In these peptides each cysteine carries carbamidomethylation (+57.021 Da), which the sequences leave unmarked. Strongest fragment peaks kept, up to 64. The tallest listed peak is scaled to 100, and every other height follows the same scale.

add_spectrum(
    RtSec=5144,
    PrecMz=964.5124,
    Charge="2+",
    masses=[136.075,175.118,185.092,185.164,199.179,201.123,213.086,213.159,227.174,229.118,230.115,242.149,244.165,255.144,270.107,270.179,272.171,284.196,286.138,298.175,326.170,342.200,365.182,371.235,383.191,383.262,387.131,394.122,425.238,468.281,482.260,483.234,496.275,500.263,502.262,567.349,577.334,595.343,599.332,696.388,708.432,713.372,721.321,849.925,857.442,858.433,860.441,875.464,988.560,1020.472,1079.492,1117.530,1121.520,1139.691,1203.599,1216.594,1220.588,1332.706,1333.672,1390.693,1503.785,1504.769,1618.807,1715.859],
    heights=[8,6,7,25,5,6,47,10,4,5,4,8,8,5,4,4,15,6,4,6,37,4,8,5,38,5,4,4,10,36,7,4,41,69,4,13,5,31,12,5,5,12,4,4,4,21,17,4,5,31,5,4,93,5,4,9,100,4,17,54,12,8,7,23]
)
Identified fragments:
m/z 175.118: y1 +R
m/z 272.171: y2 +P
m/z 500.263: y4 +PM
m/z 599.332: y5 +V
m/z 713.372: y6 +N
m/z 860.441: y7 +F
m/z 1020.472: y8 +C
m/z 1121.520: y9 +T
m/z 1220.588: y10 +V
m/z 1333.672: y11 +I
m/z 1390.693: y12 +G
m/z 1503.785: y13 +L
m/z 1618.807: y14 +D
m/z 1715.859: y15 +P
m/z 858.433: y15++
m/z 213.159: b2 +VI
m/z 425.238: b4 +PD
m/z 595.343: b6 +LG
m/z 708.432: b7 +I
m/z 255.144: y2-NH3
m/z 483.234: y4-NH3
m/z 849.925: y15-NH3++
m/z 577.334: b6-H2O
m/z 185.164: a2
m/z 567.349: a6
m/z 185.092: int(PD-CO)
m/z 201.123: int(VT)
m/z 213.086: int(PD)
m/z 229.118: int(DL)
m/z 270.179: int(GIV)
m/z 284.196: int(LGI)
m/z 286.138: int(DLG)
m/z 326.170: int(IPD)
m/z 383.191: int(PDLG)
m/z 383.262: int(LGIV)
m/z 496.275: int(PDLGI)
Peptide: VIPDLGIVTCFNVPMPR (very strong, 99%)
Molecular formula: C87H142N22O23S2 | Monoisotopic mass: 1927.0060 Da | Intensity explained: 82% | Bond coverage: 14 of 16 | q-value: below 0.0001 | Observed mass: 1927.010 Da

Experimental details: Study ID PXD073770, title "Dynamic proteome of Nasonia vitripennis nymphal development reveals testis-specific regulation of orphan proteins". In terms of species, the sample is from Nasonia vitripennis. Digestion was done with trypsin. The measurements were made on Q Exactive HF.